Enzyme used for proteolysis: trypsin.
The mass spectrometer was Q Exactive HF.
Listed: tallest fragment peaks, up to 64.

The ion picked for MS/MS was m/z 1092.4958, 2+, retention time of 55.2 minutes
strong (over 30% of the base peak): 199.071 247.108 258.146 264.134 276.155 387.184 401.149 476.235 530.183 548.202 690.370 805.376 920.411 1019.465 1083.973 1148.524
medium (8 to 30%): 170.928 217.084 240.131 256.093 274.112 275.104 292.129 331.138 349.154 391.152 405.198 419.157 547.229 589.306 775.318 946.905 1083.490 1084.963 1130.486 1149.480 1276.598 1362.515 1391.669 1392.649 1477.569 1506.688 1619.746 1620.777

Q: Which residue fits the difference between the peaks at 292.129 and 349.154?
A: They sit 57.025 apart, and that matches glycine (G) (residue mass 57.021).

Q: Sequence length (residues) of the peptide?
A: 19 residues long.

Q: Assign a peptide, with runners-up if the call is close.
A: QYGSELDDKEVDDTIAEEK (confidence 99%)

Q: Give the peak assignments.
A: 476.235 = y4, 276.155 = y2, 387.184 = y3-H2O, 1148.524 = y10, 258.146 = y2-H2O, 690.370 = y6, 264.134 = a2, 1083.973 = p-NH3++, 199.071 = SE-H2O internal, 920.411 = y8, 1019.465 = y18-H2O++, 548.202 = b5-NH3, 419.157 = b4-NH3, 275.104 = b2-NH3, 405.198 = y3, 1391.669 = y12, 1506.688 = y13, 331.138 = b3-H2O, 292.129 = b2, 775.318 = b7-H2O, 1619.746 = y14, 1477.569 = b13-NH3, 349.154 = b3, 1083.490 = p-H2O++, 217.084 = SE internal

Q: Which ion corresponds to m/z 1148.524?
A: m/z 1148.524 is identified as y10, representing the last 10 residues (EVDDTIAEEK), charge 1+.

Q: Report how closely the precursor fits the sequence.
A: Referenced to the computed m/z of 1092.4950, the error is +0.8 ppm.

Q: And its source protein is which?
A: Foldase protein PrsA (prsA, Q97R51), residues 69 to 87.